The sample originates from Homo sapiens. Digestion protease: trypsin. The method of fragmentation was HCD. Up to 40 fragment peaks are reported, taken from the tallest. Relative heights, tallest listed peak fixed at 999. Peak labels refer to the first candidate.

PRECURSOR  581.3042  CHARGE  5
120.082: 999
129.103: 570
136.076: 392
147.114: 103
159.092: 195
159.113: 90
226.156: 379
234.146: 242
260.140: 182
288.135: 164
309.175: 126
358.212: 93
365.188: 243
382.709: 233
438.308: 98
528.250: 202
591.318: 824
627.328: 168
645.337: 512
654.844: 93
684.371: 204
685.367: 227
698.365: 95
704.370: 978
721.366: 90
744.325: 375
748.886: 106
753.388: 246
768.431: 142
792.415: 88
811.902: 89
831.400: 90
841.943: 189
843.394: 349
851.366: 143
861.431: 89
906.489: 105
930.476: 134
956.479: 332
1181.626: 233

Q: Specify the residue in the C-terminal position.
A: K, lysine.

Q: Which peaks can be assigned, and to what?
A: imm F (120.082), y1-H2O (129.103), imm Y (136.076), y1 (147.114), imm W (159.092), internal PK (226.156), y2 (234.146), a2 (260.140), b2 (288.135), internal KGTA (358.212), y3 (365.188), internal VPKL (438.308), y4 (528.250), y10++ (591.318), b6-H2O (627.328), b6 (645.337), y12++ (684.371), y18+++ (685.367), y19+++ (704.370), y6 (744.325), y13++ (748.886), y20+++ (753.388), b7 (792.415), b15++ (811.902), y15++ (841.943), y7 (843.394), b16++ (861.431), y8 (956.479), y10 (1181.626)

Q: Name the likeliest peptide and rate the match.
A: TWKGTAFGGWKSVESVPKLVSEYMSK, 99%